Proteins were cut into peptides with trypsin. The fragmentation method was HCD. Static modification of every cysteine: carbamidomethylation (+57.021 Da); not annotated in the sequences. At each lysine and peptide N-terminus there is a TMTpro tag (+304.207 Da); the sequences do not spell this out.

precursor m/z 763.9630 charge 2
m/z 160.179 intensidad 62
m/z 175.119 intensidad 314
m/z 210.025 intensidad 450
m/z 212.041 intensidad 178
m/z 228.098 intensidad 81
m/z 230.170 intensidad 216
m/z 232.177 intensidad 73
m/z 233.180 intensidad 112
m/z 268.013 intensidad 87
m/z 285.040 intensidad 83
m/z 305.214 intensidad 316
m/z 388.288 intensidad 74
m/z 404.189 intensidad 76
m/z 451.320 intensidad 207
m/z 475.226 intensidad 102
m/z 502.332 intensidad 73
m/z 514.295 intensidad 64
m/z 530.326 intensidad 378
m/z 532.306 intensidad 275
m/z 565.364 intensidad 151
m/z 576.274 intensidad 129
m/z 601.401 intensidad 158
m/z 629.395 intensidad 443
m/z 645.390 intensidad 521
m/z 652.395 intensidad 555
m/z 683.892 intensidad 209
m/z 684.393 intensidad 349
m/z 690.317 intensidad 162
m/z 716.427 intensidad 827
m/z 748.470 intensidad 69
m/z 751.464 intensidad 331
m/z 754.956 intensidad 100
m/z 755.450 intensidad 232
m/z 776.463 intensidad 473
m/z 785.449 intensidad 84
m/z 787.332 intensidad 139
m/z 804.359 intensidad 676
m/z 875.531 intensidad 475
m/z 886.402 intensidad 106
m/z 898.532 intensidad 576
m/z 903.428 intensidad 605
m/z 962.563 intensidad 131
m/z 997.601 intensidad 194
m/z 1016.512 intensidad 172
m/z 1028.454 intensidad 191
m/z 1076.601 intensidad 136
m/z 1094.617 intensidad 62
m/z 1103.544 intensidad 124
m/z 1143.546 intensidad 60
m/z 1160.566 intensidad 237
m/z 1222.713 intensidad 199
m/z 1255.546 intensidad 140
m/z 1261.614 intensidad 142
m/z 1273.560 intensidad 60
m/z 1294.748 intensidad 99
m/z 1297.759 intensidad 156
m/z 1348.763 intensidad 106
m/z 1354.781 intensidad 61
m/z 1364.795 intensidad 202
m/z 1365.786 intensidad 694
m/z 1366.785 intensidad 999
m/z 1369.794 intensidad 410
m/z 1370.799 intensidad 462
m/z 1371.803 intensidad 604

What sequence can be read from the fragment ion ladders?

Precursor m/z 763.9630 at 2+ works out to 1525.911 Da neutral mass.

For the y series, read from the C-terminus and start from water plus a proton (19.018):
y1 451.320: +432.302 = K(+304.21)
y2 565.364: +114.044 = N
y3 652.395: +87.031 = S
y4 751.464: +99.069 = V
y5 898.532: +147.068 = F
y6 997.601: +99.069 = V
Remaining mass between the last y ion and MH+: 529.32 = a gap that could be P + Q, after taking off the terminal +304.21

b ladder from the N-terminus, baseline proton = 1.007:
b2 530.326: +529.319 = a gap that could be P + Q, after taking off the terminal +304.21
b3 629.395: +99.069 = V
b4 776.463: +147.068 = F
b5 875.531: +99.068 = V
b6 962.563: +87.032 = S
b7 1076.601: +114.038 = N
End of the b ladder to MH+ - H2O: 432.31 = K(+304.21)

So far the sequence reads {529.319}VFVSNK, with masses in place of the unread parts.

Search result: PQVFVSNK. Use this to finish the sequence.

(tmtpro)-PQ weighs 529.318, for the gap of 529.319.
Its calculated mass is 1525.911 Da, and the precursor gives 1525.911.

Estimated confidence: 0.99
Labelled peaks: {"cleaved tag": 305.214, "y1+": 451.320, "a2+": 502.332, "b2+": 530.326, "y2+": 565.364, "a3+": 601.401, "b3+": 629.395, "y3+": 652.395, "a4+": 748.470, "y4+": 751.464, "precursor-H2O++": 754.956, "precursor-NH3++": 755.450, "b4+": 776.463, "b5+": 875.531, "y5+": 898.532, "b6+": 962.563, "y6+": 997.601, "b7+": 1076.601}